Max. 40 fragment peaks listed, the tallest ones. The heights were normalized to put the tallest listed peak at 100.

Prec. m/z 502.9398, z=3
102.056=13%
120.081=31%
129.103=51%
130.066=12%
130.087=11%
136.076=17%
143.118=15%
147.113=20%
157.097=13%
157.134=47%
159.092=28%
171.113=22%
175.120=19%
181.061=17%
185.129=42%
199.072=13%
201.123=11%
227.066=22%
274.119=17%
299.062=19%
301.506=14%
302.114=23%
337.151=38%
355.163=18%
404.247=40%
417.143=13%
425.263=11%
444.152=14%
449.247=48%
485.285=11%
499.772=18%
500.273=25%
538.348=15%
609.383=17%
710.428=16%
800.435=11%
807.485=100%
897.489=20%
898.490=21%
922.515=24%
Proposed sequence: IAVDWDPTALHLR
Certainty: 99%
Modified residues: none | Molecular formula: C69H107N19O19 | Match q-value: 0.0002 | Specificity: one end was not made by the enzyme
Interpreted peaks: [(175.12, "y1"), (425.26, "y3"), (538.35, "y4"), (609.38, "y5"), (710.43, "y6"), (807.49, "y7"), (404.25, "y7^2"), (922.52, "y8"), (185.13, "b2"), (157.13, "a2"), (417.14, "internal DWD"), (159.09, "imm W")]

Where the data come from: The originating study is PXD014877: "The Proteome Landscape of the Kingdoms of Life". Enzymatic digestion was performed using trypsin. The instrument was Q Exactive, and the fragmentation method was HCD.